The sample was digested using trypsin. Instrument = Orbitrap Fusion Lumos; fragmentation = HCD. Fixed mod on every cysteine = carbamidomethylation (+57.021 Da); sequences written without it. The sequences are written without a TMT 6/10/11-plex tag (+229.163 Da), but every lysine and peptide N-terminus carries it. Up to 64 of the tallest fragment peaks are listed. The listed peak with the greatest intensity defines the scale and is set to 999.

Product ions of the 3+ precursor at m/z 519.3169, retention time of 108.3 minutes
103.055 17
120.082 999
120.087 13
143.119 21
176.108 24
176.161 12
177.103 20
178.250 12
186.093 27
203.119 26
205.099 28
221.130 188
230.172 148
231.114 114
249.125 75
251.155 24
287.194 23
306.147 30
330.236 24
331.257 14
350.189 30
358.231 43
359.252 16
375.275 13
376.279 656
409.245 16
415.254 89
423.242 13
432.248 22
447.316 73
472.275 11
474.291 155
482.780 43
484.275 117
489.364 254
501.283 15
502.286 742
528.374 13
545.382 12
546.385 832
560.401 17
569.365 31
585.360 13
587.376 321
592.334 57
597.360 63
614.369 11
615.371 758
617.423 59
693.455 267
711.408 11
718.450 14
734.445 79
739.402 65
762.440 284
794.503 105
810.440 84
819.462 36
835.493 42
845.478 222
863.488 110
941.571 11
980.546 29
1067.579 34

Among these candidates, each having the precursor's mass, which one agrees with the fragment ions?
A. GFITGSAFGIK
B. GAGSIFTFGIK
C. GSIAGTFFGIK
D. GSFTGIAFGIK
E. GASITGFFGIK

B fits best.

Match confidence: very high, 99%
Fragment ions:
mz,ion
376.279,y1
489.364,y2
546.385,y3
693.455,y4
794.503,y5
941.571,y6
287.194,b1
358.231,b2
415.254,b3
502.286,b4
615.371,b5
762.440,b6
863.488,b7
1067.579,b9
359.252,y1-NH3
528.374,y3-H2O
484.275,b4-H2O
597.360,b5-H2O
845.478,b7-H2O
330.236,a2
474.291,a4
587.376,a5
734.445,a6
835.493,a7
177.103,int FG-CO
205.099,int FG
221.130,int FT-CO
231.114,int FT-H2O
249.125,int FT
306.147,int TFG
120.082,immonium F
230.172,intact tag